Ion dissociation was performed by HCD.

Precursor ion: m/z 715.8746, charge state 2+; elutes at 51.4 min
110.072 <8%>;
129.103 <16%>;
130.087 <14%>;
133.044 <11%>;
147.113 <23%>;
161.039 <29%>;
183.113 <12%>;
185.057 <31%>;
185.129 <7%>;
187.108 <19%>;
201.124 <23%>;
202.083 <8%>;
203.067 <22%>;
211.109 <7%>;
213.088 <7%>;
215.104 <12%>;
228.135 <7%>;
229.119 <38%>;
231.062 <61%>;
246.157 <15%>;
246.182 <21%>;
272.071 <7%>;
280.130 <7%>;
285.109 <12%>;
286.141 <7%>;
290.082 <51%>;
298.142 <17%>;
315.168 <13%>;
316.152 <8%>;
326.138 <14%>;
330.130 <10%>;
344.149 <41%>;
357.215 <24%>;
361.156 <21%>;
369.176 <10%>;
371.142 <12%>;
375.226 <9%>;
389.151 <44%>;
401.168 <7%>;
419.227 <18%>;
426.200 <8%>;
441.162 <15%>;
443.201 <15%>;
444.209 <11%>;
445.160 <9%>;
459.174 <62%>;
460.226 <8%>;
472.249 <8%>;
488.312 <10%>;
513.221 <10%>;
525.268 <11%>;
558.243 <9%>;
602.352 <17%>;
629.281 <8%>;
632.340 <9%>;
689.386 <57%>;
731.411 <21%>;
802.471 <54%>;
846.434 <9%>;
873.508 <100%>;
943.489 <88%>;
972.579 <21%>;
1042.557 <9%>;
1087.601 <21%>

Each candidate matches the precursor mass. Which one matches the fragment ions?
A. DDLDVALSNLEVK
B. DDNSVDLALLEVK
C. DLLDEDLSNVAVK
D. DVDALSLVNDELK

Candidate A, DDLDVALSNLEVK. How many b and y ions match? 15 for A, 5 for B, 3 for C and 4 for D.

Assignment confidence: 99%
Fragment annotation:
mz,ion
129.103,y1-H2O
130.087,y1-NH3
147.113,y1
183.113,internal-LS-H2O
185.129,internal-AL
187.108,internal-DV-CO
201.124,internal-LS
202.083,internal-SN
203.067,a2
215.104,internal-DV
228.135,internal-NL
229.119,internal-DL
231.062,b2
246.182,y2
286.141,internal-DVA
315.168,internal-LSN
316.152,a3
326.138,b3-H2O
344.149,b3
357.215,y3-H2O
375.226,y3
441.162,b4-H2O
444.209,internal-SNLE
459.174,b4
488.312,y4
558.243,b5
602.352,y5
629.281,b6
689.386,y6
802.471,y7
873.508,y8
972.579,y9
1087.601,y10